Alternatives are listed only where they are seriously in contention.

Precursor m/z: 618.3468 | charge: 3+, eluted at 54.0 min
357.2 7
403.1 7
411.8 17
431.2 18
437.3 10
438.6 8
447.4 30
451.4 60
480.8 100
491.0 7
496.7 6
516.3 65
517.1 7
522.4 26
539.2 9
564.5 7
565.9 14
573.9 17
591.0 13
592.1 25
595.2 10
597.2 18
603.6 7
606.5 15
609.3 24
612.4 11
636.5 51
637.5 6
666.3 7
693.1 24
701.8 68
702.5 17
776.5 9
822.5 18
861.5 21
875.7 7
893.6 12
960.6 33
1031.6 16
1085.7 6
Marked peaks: 411.8 y(5)++, 447.4 y(6)++, 451.4 y(1), 480.8 b(6)++, 496.7 y(7)++, 516.3 b(7)++, 522.4 y(2), 573.9 b(8)++, 609.3 b(9)++, 612.4 prec-H2O+++, 636.5 y(3), 637.5 y(3) isotope, 693.1 b(11)-H2O++, 701.8 b(11)++, 822.5 y(5), 861.5 b(5), 875.7 y(6)-H2O, 893.6 y(6), 960.6 b(6), 1031.6 b(7)
Possible identities:
#1 [+304.2071]-QAEDIVADANAK[+304.2071] (0.99)
Modified residues: a TMTpro tag on the N-terminus and a TMTpro tag on K12
Formula: C67[13C]14H135N17[15N]4O27
Error: -0.1 ppm
Matched intensity: 74%
Cleavages seen: 7 of 11
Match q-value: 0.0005
Neutral mass: 1852.019 Da

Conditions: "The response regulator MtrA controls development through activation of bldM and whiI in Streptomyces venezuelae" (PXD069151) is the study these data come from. Source species: Streptomyces venezuelae. Conditions of this sample: strain: NRRL B-65442; material: mycelium from agar colonies; time: 5 days; mixed channels: wild type and mtrA deletion, each on MYM agar and R2YE agar; genome: NZ_CP018074.1. Protease used: trypsin. MS/MS on Orbitrap Eclipse, fragmentation by CID. MS2 resolution: low (0.5 m/z tolerance).